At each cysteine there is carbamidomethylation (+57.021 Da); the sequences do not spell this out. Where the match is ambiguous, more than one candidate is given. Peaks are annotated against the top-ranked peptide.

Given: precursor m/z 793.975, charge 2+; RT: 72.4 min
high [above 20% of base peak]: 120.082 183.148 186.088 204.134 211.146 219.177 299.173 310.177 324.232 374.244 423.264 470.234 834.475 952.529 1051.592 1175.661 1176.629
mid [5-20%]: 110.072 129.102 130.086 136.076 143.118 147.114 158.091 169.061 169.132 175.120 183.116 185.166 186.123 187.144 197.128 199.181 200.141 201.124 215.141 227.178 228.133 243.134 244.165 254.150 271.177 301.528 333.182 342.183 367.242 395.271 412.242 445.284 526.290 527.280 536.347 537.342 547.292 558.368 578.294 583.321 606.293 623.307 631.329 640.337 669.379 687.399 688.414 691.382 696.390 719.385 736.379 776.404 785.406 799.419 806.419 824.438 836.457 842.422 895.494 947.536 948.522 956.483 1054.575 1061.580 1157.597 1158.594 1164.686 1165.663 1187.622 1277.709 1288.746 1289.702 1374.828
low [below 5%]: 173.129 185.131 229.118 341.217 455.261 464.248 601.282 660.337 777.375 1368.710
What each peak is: y9 (952.53) | y10 (1051.59) | b3 (310.18) | b4 (423.26) | y4 (470.23) | LPL internal (324.23) | y11 (1164.69) | b5 (536.35) | y1 (147.11) | y1-18 (129.10) | y5 (583.32) | VGA internal (228.13) | y8 (895.49) | y1-17 (130.09) | imm H (110.07) | y10^2+ (526.29) | y3 (333.18) | y13 (1374.83) | y6 (696.39) | IVGA internal (341.22) | a2 (185.13)
Top candidate: (fo)-ALPLIVGAQLIHADK
Estimated probability: 85%
Alternative assignments: -
PTMs: formylation on the N-terminus; Formula: C73H123N19O20; Explained intensity: 29%; Backbone bonds with an ion: 11 of 14; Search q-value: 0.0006; Protein match: Heterochromatin protein 1-binding protein 3 (HP1BP3, Q5SSJ5); Organism: Homo sapiens; Residues whose order the peaks leave open: A1-L2, A8-Q9, A13-D14

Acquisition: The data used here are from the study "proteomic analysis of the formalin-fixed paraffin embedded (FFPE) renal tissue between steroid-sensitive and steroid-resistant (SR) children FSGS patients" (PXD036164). Organism of origin: Homo sapiens. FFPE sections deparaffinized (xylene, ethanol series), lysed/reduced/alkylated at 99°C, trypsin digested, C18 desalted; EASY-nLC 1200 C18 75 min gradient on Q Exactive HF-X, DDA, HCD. The sample: material: kidney biopsy, formalin-fixed paraffin-embedded; clinical group: focal segmental glomerulosclerosis (children). Proteins were cut into peptides with trypsin. The spectra were recorded with HCD fragmentation.